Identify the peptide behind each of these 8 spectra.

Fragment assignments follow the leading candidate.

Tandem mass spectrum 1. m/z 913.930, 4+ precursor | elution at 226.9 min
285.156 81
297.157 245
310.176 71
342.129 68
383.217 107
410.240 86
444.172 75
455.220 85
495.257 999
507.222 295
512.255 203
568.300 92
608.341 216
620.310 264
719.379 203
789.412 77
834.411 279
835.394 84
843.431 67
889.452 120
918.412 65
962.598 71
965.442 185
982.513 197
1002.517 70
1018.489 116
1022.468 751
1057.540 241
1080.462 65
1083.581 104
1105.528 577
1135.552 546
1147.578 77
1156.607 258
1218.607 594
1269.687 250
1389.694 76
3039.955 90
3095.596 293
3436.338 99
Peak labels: internal-PQA (297.157), internal-IPQA (410.240), y_4+ (507.222), y_5+ (620.310), y_6+ (719.379), y_7+ (834.411), b_16++ (918.412), y_8+ (965.442), y_9+ (1022.468), y_10+ (1135.552)
Call: AIVDC[Carbamidomethyl]GFEHPSEVQHEC[Carbamidomethyl]IPQAILGMDVLC[Carbamidomethyl]Q[Deamidated]AK
Match confidence: 90%
Modified residues: carbamidomethylation on C5, carbamidomethylation on C17, carbamidomethylation on C29 and deamidation on Q30 | Calculated monoisotopic mass: 3651.6830 Da | Observed mass: 3651.691 Da

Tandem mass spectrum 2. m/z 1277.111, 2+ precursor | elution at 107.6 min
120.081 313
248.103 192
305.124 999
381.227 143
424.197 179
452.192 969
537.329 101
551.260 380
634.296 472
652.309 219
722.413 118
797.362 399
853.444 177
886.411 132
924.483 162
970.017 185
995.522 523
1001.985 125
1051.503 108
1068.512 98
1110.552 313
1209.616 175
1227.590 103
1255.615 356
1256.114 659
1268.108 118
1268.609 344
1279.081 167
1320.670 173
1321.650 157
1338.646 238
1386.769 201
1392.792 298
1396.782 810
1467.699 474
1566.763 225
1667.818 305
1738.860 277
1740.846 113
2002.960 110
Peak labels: imm(F) (120.081), b_2+ (248.103), b_3+ (305.124), y_3+ (381.227), a_4+ (424.197), b_4+ (452.192), y_4+ (537.329), b_5+ (551.260), b_6-H2O+ (634.296), b_6+ (652.309), y_6+ (722.413), b_7-H2O+ (797.362), y_7+ (853.444), b_8+ (886.411), y_8+ (924.483), y_9+ (995.522), y_18++ (1001.985), b_10-H2O+ (1068.512), y_10+ (1110.552), y_11+ (1209.616), precursor-H2O++ (1268.108), precursor-NH3++ (1268.609), y_12+ (1338.646), y_13+ (1467.699), y_14+ (1566.763), y_15+ (1667.818), y_16+ (1738.860), y_18+ (2002.960)
Call: [Carbamyl]-GFGFVTYATVEEVDAAMNARPHK
Match confidence: 99%
Modified residues: carbamylation on the N-terminus | Calculated monoisotopic mass: 2552.2118 Da | Observed mass: 2552.207 Da

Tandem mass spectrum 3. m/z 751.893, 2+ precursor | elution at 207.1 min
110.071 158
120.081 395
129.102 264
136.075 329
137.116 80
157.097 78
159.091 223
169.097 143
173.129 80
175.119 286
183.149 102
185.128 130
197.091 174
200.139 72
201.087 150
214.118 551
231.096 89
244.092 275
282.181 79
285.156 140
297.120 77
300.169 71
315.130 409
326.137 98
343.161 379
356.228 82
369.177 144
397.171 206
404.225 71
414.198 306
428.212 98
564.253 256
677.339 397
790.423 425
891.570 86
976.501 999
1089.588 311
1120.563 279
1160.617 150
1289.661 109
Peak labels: imm(W) (159.091), y_1+ (175.119), internal-AI (185.128), b_2-NH3+ (197.091), internal-Q[Deamidated]A (201.087), b_2+ (214.118), internal-NQ[Deamidated] (244.092), internal-IW (300.169), internal-NQ[Deamidated]A (315.130), b_3-NH3+ (326.137), b_3+ (343.161), b_4-NH3+ (397.171), y_4+ (404.225), b_4+ (414.198), internal-NQ[Deamidated]AI (428.212), y_5+ (564.253), y_6+ (677.339), y_7+ (790.423), y_8+ (976.501), y_9+ (1089.588), y_10+ (1160.617), y_11+ (1289.661)
Call: VNQ[Deamidated]AIWLLC[Carbamidomethyl]TGAR
Match confidence: 99%
Modified residues: deamidation on Q3 and carbamidomethylation on C9 | Calculated monoisotopic mass: 1501.7711 Da | Observed mass: 1501.771 Da

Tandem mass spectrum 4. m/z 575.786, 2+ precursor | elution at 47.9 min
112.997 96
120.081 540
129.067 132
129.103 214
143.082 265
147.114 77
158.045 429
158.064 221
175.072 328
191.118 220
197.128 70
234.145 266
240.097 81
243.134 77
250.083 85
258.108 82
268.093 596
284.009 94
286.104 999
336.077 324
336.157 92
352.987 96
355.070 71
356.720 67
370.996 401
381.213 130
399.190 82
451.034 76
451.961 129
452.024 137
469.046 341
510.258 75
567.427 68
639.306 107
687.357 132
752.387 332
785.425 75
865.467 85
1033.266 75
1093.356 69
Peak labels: imm(F) (120.081), y_1-H2O+ (129.103), y_1+ (147.114), y_2+ (234.145), internal-LE (243.134), a_2+ (258.108), b_2-H2O+ (268.093), b_2+ (286.104), y_3+ (381.213), b_3+ (399.190), y_4+ (510.258), y_5+ (639.306), y_6+ (752.387), y_7+ (865.467)
Call: [Acetyl]-ENILEEFSK
Match confidence: 99%
Modified residues: acetylation on the N-terminus | Calculated monoisotopic mass: 1149.5554 Da | Observed mass: 1149.557 Da

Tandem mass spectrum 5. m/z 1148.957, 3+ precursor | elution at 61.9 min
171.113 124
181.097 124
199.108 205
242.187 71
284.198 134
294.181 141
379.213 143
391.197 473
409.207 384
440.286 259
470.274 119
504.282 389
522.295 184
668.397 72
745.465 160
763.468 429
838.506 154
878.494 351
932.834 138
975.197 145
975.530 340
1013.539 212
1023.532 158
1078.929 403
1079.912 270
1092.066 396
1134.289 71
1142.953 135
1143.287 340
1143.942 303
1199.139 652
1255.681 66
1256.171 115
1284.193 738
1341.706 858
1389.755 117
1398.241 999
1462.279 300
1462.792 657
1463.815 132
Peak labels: internal-GI (171.113), internal-PT-H2O (181.097), internal-PT (199.108), internal-LK (242.187), y_6++ (379.213), b_4-H2O+ (391.197), b_4+ (409.207), internal-PTLK (440.286), y_4+ (470.274), b_5-H2O+ (504.282), b_5+ (522.295), internal-PTLKID (668.397), b_7-H2O+ (745.465), b_7+ (763.468), b_8+ (878.494), y_17++ (1023.532), y_28+++ (1078.929), y_18++ (1092.066), precursor-H2O+++ (1142.953), precursor-NH3+++ (1143.287), y_20++ (1199.139), y_21++ (1255.681), y_22++ (1284.193), y_23++ (1341.706), y_24-NH3++ (1389.755), y_24++ (1398.241), y_25++ (1462.279), y_25++ iso1 (1462.792)
Call: [Gln->pyro-Glu]-QVPTLKIDGITIHQSLAIIEYLEEMRPTPR
Match confidence: 90%
Modified residues: cyclisation to pyroglutamate on the N-terminus | Calculated monoisotopic mass: 3443.8487 Da | Observed mass: 3443.849 Da

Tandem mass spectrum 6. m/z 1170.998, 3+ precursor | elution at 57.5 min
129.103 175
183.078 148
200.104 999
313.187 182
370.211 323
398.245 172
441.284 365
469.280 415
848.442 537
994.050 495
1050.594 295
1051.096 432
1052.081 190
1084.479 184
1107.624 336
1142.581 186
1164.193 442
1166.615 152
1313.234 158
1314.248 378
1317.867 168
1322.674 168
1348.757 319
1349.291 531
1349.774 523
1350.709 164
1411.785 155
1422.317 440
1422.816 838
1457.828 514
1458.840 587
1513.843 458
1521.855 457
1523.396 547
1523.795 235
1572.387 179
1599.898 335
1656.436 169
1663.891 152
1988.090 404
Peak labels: y_1-H2O+ (129.103), b_2-NH3+ (183.078), b_2+ (200.104), b_3+ (313.187), b_4+ (370.211), internal-QLGV (398.245), a_5+ (441.284), b_5+ (469.280), y_18++ (994.050), y_19++ (1050.594), y_19++ iso1 (1051.096), y_24++ (1313.234), y_25++ (1348.757), y_12+ (1350.709), b_14+ (1411.785), y_26++ (1422.317), y_26++ iso1 (1422.816), y_27++ (1457.828), y_28++ (1521.855), y_30++ (1599.898), y_31++ (1656.436)
Call: AQLGVQAFADALLIIPKVLAQNSGFDLQETLVK
Match confidence: 90%
Modified residues: none | Calculated monoisotopic mass: 3509.9498 Da | Observed mass: 3509.972 Da

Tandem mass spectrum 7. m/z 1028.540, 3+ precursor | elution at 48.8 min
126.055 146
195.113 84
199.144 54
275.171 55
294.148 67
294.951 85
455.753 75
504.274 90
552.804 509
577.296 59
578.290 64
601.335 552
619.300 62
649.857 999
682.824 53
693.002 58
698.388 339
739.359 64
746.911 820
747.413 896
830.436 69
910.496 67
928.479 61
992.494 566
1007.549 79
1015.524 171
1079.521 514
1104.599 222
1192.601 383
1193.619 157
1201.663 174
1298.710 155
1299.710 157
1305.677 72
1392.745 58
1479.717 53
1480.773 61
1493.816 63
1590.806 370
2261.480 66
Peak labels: internal-PP (195.113), y_3+ (275.171), y_10++ (455.753), y_11++ (504.274), y_12++ (552.804), y_13++ (601.335), y_14++ (649.857), b_14++ (682.824), y_15++ (698.388), b_15++ (739.359), y_16++ (746.911), y_16++ iso1 (747.413), y_10+ (910.496), y_11+ (1007.549), y_12+ (1104.599), y_13+ (1201.663), y_14+ (1298.710), y_14+ iso1 (1299.710), b_16+ (1590.806)
Call: GAPAADDDKGPQQLLLPPPPPPPPAAALDGAK via the M+1 peak
Match confidence: 90%
Modified residues: none | Calculated monoisotopic mass: 3081.6135 Da | Observed mass: 3082.598 Da (M+1 peak)

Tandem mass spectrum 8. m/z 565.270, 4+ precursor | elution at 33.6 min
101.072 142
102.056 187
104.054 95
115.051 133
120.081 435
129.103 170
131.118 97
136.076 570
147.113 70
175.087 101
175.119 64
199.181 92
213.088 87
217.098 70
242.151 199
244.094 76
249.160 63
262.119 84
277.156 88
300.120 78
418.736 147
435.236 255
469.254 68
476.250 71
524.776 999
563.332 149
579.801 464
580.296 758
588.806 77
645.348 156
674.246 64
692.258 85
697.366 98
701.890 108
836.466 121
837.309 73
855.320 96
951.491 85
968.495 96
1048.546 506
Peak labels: imm(Q) (101.072), imm(E) (102.056), imm(M) (104.054), b_2+ (115.051), imm(Y) (136.076), y_1+ (175.119), internal-PD (213.088), internal-IQ (242.151), b_3+ (244.094), internal-YL-CO (249.160), internal-YL (277.156), internal-PDS (300.120), y_7++ (418.736), y_3+ (435.236), y_8++ (476.250), y_9++ (524.776), y_4+ (563.332), y_10-H2O++ (579.801), y_10-NH3++ (580.296), y_10++ (588.806), y_11++ (645.348), b_7-H2O+ (674.246), b_7+ (692.258), y_12++ (701.890), y_7+ (836.466), b_8-H2O+ (837.309), b_8+ (855.320), y_8+ (951.491), y_9+ (1048.546)
Call: GGETSEMYLIQPDSSVKPYR via the M+1 peak
Match confidence: 90%
Modified residues: none | Calculated monoisotopic mass: 2256.0732 Da | Observed mass: 2257.051 Da (M+1 peak)

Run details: This sample is of Homo sapiens origin. Digestion of the proteins employed trypsin. Fragmentation method: HCD.